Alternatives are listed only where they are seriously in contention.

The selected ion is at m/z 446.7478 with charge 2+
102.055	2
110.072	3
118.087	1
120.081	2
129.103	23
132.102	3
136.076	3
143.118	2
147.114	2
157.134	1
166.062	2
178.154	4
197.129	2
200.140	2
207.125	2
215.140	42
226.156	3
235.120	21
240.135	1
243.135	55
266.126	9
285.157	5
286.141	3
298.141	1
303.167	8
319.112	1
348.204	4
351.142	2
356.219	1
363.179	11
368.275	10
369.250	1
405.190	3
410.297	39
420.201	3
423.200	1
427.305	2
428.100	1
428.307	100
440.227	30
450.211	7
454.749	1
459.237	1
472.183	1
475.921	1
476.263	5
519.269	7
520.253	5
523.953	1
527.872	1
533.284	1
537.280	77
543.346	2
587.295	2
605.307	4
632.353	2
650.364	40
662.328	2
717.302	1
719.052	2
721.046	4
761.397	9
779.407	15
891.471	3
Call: LEIPHQGV (0.99)
Calculated mass: 891.4814 Da
Precursor error: -0.4 ppm
Share of listed intensity explained: 58%
Cleavages seen: 6 of 7
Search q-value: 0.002
From protein: Mediator of RNA polymerase II transcription subunit 14 (MED14, O60244)
Precursor neutral mass: 891.481 Da
Residues the ladder does not order: Q6-G7
Identified fragments: immonium E at 102.055, immonium H at 110.072, y_1 at 118.087, PH-CO internal at 207.125, a_2 at 215.140, PH internal at 235.120, b_2 at 243.135, HQ internal at 266.126, y_3-H2O at 285.157, y_3-NH3 at 286.141, y_3 at 303.167, IPH internal at 348.204, b_3 at 356.219, PHQ internal at 363.179, PHQG internal at 420.201, y_4-NH3 at 423.200, y_4 at 440.227, IPHQ internal at 476.263, y_5-NH3 at 520.253, y_5 at 537.280, y_6 at 650.364, y_7-H2O at 761.397, y_7 at 779.407

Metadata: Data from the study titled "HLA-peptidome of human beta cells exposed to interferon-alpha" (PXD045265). Organism(s): Homo sapiens. Conditions of this sample: strain: ECN90 beta-cell line; material: pancreatic beta cells; treatment: interferon-alpha; fraction: odd HPLC fractions pool. The peptides went into the measurement without being digested by a protease. Note that the instrument was Q Exactive HF.